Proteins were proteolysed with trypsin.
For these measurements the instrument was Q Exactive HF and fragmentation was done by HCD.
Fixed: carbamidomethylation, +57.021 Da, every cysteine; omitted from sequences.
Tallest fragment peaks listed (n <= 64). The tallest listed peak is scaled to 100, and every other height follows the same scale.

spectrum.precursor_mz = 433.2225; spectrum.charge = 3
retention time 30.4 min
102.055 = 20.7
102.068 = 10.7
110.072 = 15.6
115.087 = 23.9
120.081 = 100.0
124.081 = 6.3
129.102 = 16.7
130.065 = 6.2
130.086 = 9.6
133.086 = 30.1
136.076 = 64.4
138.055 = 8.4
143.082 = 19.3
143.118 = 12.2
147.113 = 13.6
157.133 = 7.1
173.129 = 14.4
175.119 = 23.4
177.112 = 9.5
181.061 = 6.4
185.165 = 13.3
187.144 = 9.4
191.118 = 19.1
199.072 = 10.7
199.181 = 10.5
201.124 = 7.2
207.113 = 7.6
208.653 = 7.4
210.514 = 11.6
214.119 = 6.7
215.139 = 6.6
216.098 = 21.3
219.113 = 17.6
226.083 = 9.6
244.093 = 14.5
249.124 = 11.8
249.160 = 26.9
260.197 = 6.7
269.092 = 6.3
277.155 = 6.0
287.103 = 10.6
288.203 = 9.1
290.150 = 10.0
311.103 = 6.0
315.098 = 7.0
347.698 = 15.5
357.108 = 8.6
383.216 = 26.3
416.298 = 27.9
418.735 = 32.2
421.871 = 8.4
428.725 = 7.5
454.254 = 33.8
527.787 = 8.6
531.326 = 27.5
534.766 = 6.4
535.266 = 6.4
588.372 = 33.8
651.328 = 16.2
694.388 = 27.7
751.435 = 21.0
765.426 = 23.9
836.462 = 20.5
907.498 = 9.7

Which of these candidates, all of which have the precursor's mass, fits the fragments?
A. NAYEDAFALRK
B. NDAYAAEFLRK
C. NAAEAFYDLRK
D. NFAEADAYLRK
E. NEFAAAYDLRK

Answer: E

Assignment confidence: 0.99
Peak assignments: 147.113 [y(1)] | 416.298 [y(3)] | 208.653 [y(3)^2+] | 531.326 [y(4)] | 694.388 [y(5)] | 347.698 [y(5)^2+] | 765.426 [y(6)] | 383.216 [y(6)^2+] | 836.462 [y(7)] | 418.735 [y(7)^2+] | 907.498 [y(8)] | 454.254 [y(8)^2+] | 527.787 [y(9)^2+] | 244.093 [b(2)] | 129.102 [y(1)-18] | 130.086 [y(1)-17] | 226.083 [b(2)-18] | 216.098 [a(2)] | 115.087 [internal AA-28] | 143.082 [internal AA] | 191.118 [internal FA-28] | 214.119 [internal AAA] | 219.113 [internal FA] | 290.150 [internal FAA] | 102.055 [immonium E] | 120.081 [immonium F] | 136.076 [immonium Y]